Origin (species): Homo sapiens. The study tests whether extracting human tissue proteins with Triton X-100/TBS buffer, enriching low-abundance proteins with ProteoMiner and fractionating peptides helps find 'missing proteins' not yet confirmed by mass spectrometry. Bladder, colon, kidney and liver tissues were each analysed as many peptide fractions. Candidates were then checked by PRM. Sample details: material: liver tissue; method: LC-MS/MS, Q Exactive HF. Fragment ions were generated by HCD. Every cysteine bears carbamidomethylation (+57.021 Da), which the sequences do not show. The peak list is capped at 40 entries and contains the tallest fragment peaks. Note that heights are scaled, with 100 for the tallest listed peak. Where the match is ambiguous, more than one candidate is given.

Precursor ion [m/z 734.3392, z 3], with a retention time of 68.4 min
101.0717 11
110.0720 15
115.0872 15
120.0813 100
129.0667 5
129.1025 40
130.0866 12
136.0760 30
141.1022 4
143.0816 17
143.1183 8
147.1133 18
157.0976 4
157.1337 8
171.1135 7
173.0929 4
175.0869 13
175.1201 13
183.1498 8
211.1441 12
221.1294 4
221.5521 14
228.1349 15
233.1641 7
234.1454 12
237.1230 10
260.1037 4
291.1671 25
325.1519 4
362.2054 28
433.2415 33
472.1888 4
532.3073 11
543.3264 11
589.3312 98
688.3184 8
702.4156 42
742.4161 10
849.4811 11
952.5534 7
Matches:
- [Acetyl]-LDCTTAGWGSCTFIGVAAGSK, probability 0.90
Monoisotopic mass: 2199.9929 Da
Error: +1.3 ppm
Source protein: All-trans-retinol dehydrogenase [NAD(+)] ADH4 (ADH4, P08319)
Position in protein: 285-305
Peaks accounted for: y(1) at 147.1133, y(2) at 234.1454, y(3) at 291.1671, y(4) at 362.2054, y(5) at 433.2415, y(6) at 532.3073, y(7) at 589.3312, y(8) at 702.4156, y(9) at 849.4811, y(1)-H2O at 129.1025, y(1)-NH3 at 130.0866, y(4)-NH3^2 at 173.0929, AG-CO internal at 101.0717, AA-CO internal at 115.0872, AG internal at 129.0667, AA internal at 143.0816, IG-CO internal at 143.1183, GV internal at 157.0976, IG internal at 171.1135, GVA internal at 228.1349, immonium F at 120.0813